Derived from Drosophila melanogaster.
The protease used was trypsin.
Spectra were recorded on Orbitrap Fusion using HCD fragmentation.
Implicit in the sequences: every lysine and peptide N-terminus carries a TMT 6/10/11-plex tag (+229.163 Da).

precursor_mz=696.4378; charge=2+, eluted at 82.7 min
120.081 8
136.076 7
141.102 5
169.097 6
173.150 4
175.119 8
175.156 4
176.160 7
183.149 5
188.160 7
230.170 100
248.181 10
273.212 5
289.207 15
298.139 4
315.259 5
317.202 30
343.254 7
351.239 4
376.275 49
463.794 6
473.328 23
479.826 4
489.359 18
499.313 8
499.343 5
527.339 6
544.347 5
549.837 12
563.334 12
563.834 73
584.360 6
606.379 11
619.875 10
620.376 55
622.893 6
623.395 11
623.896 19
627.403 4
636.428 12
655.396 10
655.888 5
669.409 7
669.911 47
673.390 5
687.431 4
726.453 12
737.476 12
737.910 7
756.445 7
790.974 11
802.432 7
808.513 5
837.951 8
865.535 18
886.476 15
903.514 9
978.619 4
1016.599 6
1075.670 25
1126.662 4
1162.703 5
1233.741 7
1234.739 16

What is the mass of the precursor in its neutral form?
1390.861 Da, i.e. (m/z − 1.00728) × 2.

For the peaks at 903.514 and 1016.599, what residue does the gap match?
The observed gap, 113.085, agrees with the residue mass of leucine or isoleucine (L/I), 113.084.

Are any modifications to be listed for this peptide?
No modification to report.

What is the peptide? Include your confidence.
SPLGATFIK [0.99]

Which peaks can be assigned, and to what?
120.081,immonium F
230.170,cleaved tag
289.207,a1
317.202,b1
376.275,y1
489.359,y2
499.343,a3
527.339,b3
584.360,b4
627.403,a5
636.428,y3
655.396,b5
687.431,p-H2O(2+)
737.476,y4
756.445,b6
808.513,y5
865.535,y6
903.514,b7
978.619,y7
1016.599,b8
1075.670,y8